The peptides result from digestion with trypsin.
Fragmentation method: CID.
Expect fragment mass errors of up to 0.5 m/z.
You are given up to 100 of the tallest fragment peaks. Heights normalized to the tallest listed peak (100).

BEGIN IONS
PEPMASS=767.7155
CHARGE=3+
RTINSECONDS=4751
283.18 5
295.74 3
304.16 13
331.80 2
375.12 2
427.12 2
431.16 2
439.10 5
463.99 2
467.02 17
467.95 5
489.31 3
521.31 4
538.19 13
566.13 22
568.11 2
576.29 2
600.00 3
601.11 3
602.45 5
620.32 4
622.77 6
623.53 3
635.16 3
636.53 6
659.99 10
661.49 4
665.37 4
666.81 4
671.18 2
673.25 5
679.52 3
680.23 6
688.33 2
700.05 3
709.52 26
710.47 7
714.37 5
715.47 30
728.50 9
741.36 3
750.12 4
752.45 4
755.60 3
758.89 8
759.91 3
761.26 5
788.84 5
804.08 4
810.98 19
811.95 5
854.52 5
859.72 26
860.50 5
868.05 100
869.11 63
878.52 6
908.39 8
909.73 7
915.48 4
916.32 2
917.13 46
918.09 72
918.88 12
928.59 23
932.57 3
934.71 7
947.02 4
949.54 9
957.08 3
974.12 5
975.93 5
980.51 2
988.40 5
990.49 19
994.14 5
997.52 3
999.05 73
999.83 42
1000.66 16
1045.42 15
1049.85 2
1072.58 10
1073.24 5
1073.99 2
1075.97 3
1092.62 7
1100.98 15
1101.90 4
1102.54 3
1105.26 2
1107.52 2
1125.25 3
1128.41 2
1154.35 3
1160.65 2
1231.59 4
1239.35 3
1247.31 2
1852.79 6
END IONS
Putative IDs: {"VGFYVNTFQSIAGLEENFHK as its M+1 isotope": 0.85}
Modified residues: none
Formula: C107H154N26O31
Bonds covered: 10 of 19
Measured neutral mass: 2300.125 Da (M+1 peak)
Fragment matches: 868.05 = y_15 2+ | 999.05 = y_17 2+ | 917.13 = y_16 2+ | 715.47 = y_18 3+ | 709.52 = y_18-H2O 3+ | 928.59 = b_8 | 566.13 = b_5 | 810.98 = y_14 2+ | 467.02 = b_4 | 1100.98 = y_19 2+ | 304.16 = b_3 | 538.19 = a_5 | 1072.58 = y_18 2+ | 728.50 = y_19-H2O 3+ | 878.52 = b_16 2+ | 680.23 = b_6 | 622.77 = y_11 2+ | 467.95 = b_4 iso1 | 431.16 = y_3